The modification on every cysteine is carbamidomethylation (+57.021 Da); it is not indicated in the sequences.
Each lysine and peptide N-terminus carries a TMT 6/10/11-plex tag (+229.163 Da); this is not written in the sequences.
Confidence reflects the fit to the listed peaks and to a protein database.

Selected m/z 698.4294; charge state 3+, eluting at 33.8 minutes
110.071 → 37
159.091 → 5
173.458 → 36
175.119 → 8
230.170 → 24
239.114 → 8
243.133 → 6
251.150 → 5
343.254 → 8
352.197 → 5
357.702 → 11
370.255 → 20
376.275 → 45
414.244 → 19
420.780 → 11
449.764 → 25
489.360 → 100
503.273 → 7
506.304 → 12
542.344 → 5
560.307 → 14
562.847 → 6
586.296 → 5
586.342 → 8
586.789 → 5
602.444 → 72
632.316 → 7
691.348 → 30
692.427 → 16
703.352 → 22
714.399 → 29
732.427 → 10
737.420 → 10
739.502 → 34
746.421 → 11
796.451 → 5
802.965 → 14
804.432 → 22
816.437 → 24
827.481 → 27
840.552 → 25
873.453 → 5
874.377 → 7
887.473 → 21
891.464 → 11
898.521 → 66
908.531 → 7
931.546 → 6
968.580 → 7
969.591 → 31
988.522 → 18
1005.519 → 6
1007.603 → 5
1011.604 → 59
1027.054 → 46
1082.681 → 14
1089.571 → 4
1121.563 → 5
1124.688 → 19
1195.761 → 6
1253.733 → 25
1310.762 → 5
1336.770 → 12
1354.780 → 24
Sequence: INEQLALLETHLLK
Chance of being right: 99%
Next best: n/a
Elemental formula: C90[13C]8H167N21[15N]2O26
Calculated mass: 2092.2662 Da
Mass error: +0.1 ppm
Matched intensity: 64%
Source protein: Cilia- and flagella-associated protein 54 (CFAP54, Q96N23)
Residues: 1278-1291
Measured neutral mass: 2092.266 Da
Residues whose order the peaks leave open: N2-E3
Assigned peaks: 376.275 -> y1+, 489.360 -> y2+, 602.444 -> y3+, 739.502 -> y4+, 370.255 -> y4++, 840.552 -> y5+, 420.780 -> y5++, 969.591 -> y6+, 1082.681 -> y7+, 1195.761 -> y8+, 343.254 -> b1+, 586.342 -> b3+, 714.399 -> b4+, 827.481 -> b5+, 898.521 -> b6+, 1011.604 -> b7+, 1124.688 -> b8+, 1253.733 -> b9+, 1354.780 -> b10+, 746.421 -> b11++, 802.965 -> b12++, 1336.770 -> b10-H2O+, 737.420 -> b11-H2O++, 692.427 -> prec-H2O+++, 239.114 -> internal TH, 243.133 -> internal LE, 251.150 -> internal HL, 352.197 -> internal THL, 110.071 -> immonium H, 230.170 -> tag ion

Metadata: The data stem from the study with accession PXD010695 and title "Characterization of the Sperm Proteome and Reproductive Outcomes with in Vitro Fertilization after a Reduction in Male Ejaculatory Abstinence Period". Material from Homo sapiens was analysed. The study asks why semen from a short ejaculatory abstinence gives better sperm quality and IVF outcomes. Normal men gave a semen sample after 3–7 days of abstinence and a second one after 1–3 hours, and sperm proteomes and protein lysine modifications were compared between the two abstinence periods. Conditions of this sample: material: sperm from semen; clinical group: normal. The peptides result from digestion with trypsin. Instrument: Orbitrap Fusion (fragmentation by HCD).